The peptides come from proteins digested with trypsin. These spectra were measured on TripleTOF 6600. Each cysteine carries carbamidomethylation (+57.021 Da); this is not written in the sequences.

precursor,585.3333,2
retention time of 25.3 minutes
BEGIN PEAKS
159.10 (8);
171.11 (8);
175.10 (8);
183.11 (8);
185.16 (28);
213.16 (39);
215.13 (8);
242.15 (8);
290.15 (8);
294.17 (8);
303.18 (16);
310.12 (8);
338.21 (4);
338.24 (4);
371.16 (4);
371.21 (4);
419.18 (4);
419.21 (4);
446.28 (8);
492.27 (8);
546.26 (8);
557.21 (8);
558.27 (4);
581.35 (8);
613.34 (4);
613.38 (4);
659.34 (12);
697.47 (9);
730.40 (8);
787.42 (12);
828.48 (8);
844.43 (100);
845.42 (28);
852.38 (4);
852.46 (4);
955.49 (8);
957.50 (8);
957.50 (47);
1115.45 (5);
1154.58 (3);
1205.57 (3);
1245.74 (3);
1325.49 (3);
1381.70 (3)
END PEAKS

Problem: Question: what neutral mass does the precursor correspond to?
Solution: From (m/z − 1.00728) × 2 we get 1168.652 Da.

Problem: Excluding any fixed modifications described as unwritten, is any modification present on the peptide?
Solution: None to report.

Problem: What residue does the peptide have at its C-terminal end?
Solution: Residue: arginine (R).

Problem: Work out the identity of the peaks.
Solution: 303.18 y3 +GAR, 546.26 y5 +QD, 659.34 y6 +L, 787.42 y8 +GA, 844.43 y9 +G, 957.50 y10 +I, 213.16 b2 +VL, 185.16 a2

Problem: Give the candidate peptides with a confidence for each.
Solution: VLIGGALQDGAR
Match probability: 99%

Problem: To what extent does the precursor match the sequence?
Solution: The deviation from the calculated m/z of 585.3355 is -3.7 ppm.

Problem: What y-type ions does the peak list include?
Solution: y3, y5, y6, y8, y9 and y10.